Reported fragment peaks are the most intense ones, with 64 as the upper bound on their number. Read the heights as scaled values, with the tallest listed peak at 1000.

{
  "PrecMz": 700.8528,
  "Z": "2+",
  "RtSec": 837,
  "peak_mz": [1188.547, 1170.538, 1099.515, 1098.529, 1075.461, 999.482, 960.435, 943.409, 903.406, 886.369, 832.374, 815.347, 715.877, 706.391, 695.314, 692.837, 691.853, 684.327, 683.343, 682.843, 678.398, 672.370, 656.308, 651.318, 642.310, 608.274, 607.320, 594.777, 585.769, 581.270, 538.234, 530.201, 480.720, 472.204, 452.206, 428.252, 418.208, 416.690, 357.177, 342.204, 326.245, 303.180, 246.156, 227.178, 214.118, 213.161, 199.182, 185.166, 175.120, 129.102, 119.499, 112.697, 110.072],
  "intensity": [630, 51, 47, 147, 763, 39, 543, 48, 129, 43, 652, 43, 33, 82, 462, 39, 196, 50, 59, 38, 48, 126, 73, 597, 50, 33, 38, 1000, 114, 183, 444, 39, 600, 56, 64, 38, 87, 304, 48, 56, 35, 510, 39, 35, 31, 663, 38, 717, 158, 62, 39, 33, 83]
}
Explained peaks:
- 175.120: y1+ +R
- 246.156: y2+ +A
- 303.180: y3+ +G
- 418.208: y4+ +D
- 581.270: y5+ +Y
- 695.314: y6+ +N
- 832.374: y7+ +H
- 416.690: y7++
- 903.406: y8+ +A
- 452.206: y8++
- 960.435: y9+ +G
- 480.720: y9++
- 1075.461: y10+ +D
- 538.234: y10++
- 1188.547: y11+ +L
- 594.777: y11++
- 651.318: y12++ +L
- 213.161: b2+ +VL
- 326.245: b3+ +L
- 706.391: b7+
- 1098.529: b10+ +NYD
- 815.347: y7-NH3+
- 943.409: y9-NH3+
- 472.204: y9-NH3++
- 1170.538: y11-H2O+
- 585.769: y11-H2O++
- 642.310: y12-H2O++
- 185.166: a2+
- 678.398: a7+
- 691.853: p-H2O++
- 199.182: internal-LL-CO
- 227.178: internal-LL
- 342.204: internal-LLD
- 357.177: internal-LDGA
- 530.201: internal-HNYD
- 110.072: imm H
ID: VLLDGAHNYDGAR
Estimated confidence: high
Mods: none | Error: +4.7 ppm | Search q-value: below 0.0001 | Protein: tetrahydrofolate synthase (DEACI_0067, A0A8S0Y1E5) | Residues: 428-440 | Stretches of unproven order: none

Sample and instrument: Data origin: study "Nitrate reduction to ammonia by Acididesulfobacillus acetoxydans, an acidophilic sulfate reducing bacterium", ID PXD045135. Taxon: Acididesulfobacillus acetoxydans. Recorded for this sample: strain: DSM 29876; material: cells; medium: anoxic basal medium with glycerol and yeast extract; time: mid-exponential phase; treatment: nitrate as electron acceptor (20 mM nitrate). Enzymatic digestion was performed using trypsin. How were the spectra acquired? On Orbitrap Exploris 480, using HCD.